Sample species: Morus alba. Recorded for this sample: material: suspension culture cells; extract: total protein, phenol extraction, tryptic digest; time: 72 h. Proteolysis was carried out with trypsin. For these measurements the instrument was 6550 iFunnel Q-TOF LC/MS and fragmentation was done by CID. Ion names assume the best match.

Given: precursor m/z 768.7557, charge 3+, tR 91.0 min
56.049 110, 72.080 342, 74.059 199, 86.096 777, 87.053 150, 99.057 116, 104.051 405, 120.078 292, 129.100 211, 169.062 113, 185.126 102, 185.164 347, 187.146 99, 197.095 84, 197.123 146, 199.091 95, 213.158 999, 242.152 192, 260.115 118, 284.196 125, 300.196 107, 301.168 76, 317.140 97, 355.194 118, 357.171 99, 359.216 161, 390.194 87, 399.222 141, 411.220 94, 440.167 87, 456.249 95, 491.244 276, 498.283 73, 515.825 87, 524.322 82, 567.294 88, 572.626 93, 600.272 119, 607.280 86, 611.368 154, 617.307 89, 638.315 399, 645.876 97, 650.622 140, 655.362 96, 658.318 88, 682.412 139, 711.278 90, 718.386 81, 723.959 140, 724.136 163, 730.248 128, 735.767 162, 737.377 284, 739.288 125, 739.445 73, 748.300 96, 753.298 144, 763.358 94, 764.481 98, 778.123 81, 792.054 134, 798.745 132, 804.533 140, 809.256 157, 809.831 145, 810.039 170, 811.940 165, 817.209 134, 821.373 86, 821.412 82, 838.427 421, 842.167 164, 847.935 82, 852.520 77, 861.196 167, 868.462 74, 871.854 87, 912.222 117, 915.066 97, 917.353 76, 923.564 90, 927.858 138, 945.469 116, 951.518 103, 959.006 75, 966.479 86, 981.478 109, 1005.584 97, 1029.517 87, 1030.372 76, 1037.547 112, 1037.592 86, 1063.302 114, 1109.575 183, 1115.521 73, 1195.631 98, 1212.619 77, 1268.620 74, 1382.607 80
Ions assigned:
* 74.06 = y1 2+ +K
* 390.19 = y3 +NE
* 491.24 = y4 +T
* 638.32 = y5 +F
* 737.38 = y6 +V
* 838.43 = y7 +T
* 951.52 = y8 +L
* 1109.58 = y10 +GT
* 213.16 = b2 +LV
* 611.37 = b6
* 682.41 = b7 +A
* 739.45 = b8 +G
* 852.52 = b9 +L
* 923.56 = b10 +A
* 1037.59 = b11 +N
* 129.10 = y1-H2O
* 821.41 = y7-NH3
* 945.47 = y19-H2O 2+
* 981.48 = y20-NH3 2+
* 1037.55 = y21-H2O 2+
* 185.16 = a2
* 284.20 = VIA internal
* 399.22 = VIAD internal
* 72.08 = imm. V
* 86.10 = imm. L/I
* 120.08 = imm. F
Proposed peptides:
1. LVIADVAGLANGTGTLTVFTNEK (prob. 0.98)
Modified residues: none; Error: +3.5 ppm; Explained intensity: 43%; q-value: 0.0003